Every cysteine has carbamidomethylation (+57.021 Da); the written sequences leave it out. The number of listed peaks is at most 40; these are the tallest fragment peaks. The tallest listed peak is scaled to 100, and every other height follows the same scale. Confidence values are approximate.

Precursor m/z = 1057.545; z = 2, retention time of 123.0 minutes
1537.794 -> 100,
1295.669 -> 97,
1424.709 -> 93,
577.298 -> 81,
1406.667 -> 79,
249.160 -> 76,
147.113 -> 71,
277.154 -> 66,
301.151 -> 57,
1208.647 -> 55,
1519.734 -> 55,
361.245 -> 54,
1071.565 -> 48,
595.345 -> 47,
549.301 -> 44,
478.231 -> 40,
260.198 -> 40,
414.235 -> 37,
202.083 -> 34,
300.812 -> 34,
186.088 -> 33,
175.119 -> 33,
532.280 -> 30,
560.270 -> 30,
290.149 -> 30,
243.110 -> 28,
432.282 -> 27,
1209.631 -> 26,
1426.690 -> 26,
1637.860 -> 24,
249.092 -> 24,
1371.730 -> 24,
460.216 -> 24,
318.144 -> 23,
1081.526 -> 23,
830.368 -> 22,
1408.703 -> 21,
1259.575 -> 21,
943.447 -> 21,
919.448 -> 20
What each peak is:
y1 +K	147.113
y2 +I	260.198
y3 +T	361.245
y4 +A	432.282
y5 +Y	595.345
y9	1071.565
y10 +H	1208.647
y11 +S	1295.669
y12 +E	1424.709
y13 +I	1537.794
b2 +YL	277.154
b4 +SN	478.231
b5 +V	577.298
b12	1406.667
b13 +I	1519.734
b4-18	460.216
b5-17	560.270
b16-17^2	919.448
a2	249.160
a5	549.301
internal SN	202.083
internal SNV	301.151
internal LSNV	414.235
Peptide call: YLSNVIESHTDFIYATIK - 99%
Modified residues: none
Intensity explained: 74%

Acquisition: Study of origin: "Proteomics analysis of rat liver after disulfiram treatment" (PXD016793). Sample origin: Rattus norvegicus. The proteins underwent trypsin digestion. Tandem mass spectra were obtained on Q Exactive by means of HCD fragmentation.